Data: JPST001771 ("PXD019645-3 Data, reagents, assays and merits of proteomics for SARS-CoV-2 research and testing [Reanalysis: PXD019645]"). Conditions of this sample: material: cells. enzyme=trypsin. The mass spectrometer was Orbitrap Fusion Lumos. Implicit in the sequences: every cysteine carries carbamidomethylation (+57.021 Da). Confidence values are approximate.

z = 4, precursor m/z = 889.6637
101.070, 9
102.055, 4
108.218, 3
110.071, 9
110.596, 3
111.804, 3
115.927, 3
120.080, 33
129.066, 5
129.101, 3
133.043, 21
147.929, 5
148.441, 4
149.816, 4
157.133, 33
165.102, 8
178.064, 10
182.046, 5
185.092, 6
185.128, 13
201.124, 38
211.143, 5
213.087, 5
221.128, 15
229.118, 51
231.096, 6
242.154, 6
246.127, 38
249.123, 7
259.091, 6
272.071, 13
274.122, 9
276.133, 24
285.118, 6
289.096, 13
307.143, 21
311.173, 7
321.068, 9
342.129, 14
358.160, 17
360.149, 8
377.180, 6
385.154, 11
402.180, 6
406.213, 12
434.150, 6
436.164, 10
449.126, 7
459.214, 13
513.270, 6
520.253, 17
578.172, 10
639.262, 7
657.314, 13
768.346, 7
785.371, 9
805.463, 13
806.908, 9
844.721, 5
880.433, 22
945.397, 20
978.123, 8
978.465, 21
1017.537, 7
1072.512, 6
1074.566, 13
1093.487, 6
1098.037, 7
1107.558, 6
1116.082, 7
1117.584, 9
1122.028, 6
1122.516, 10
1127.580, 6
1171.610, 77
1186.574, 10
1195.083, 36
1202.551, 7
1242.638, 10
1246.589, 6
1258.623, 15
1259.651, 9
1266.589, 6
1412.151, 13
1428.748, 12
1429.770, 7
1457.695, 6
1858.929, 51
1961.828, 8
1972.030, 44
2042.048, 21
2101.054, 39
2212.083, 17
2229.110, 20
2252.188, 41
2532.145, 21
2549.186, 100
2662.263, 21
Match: VEETFQCICCQELVFRPITTVCQHNVCK
Confidence in the match: 99%
Elemental formula: C150H239N43O47S5
Calculated mass: 3554.6237 Da
Precursor error: +0.6 ppm
Matched intensity: 62%
Backbone bonds with an ion: 19 of 27
Neutral mass: 3554.626 Da
Residues the ladder does not order: V1-E2, F5-C7, R16-I18, T19-V21, C27-K28
Peaks accounted for:
- Imm-Q, 101.07
- Imm-E, 102.06
- Imm-H, 110.07
- Imm-F, 120.08
- y1-H2O, 129.10
- Imm-C(cam), 133.04
- a2, 201.12
- int PI, 211.14
- int ET-H2O, 213.09
- int TF-CO, 221.13
- b2, 229.12
- int ET, 231.10
- int CI-CO, 246.13
- int TF, 249.12
- int EE, 259.09
- int CI, 274.12
- int FQ, 276.13
- int QC, 289.10
- y2, 307.14
- int CC, 321.07
- b3, 358.16
- int TFQ, 377.18
- int QCI, 402.18
- y3, 406.21
- int CIC, 434.15
- int FQC, 436.16
- int CCQ, 449.13
- b4, 459.21
- y4, 520.25
- int CCQE, 578.17
- y5, 657.31
- y6-NH3, 768.35
- y6, 785.37
- y13 2+, 806.91
- y14 2+, 880.43
- y7, 945.40
- y19-NH3 2+, 1186.57
- y19 2+, 1195.08
- y10, 1246.59
- y20-NH3 2+, 1266.59
- y15, 1858.93
- y16, 1972.03
- y17, 2101.05
- y18-NH3, 2212.08
- y18, 2229.11
- y20-NH3, 2532.15
- y20, 2549.19
- y21, 2662.26